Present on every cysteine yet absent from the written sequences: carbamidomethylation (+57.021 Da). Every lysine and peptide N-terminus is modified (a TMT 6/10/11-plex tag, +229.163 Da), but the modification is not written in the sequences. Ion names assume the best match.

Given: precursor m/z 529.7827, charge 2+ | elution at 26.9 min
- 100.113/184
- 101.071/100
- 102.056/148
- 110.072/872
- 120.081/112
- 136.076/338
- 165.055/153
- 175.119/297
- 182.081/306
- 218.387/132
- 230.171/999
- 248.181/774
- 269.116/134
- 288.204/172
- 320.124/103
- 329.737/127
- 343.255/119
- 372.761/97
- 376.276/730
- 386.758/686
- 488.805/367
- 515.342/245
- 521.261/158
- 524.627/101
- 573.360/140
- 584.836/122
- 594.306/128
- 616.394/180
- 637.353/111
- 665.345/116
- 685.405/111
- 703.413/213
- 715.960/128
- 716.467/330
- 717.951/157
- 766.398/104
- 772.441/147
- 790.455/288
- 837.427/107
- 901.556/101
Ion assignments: 136.08 (imm Y); 182.08 (y1); 230.17 (cleaved tag); 269.12 (y2); 515.34 (b3); 521.26 (precursor-NH3++); 616.39 (b4); 685.41 (b5-H2O); 703.41 (b5); 772.44 (b6-H2O); 790.46 (b6)
Call: TLATSSSY (confident)
PTMs: only the fixed ones
Intensity explained: 31%
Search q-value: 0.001
Protein's organism: Rattus norvegicus
Observed mass: 1057.551 Da
Residues whose order the peaks leave open: T1-A3

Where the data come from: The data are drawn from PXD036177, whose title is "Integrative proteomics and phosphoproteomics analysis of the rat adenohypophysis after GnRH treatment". organism=Rattus norvegicus. Sample details: material: adenohypophysis; multiplexed conditions: negative control and GnRH (gonadorelin) treated. Digestion was done with trypsin. MS/MS on Q Exactive HF, fragmentation by HCD.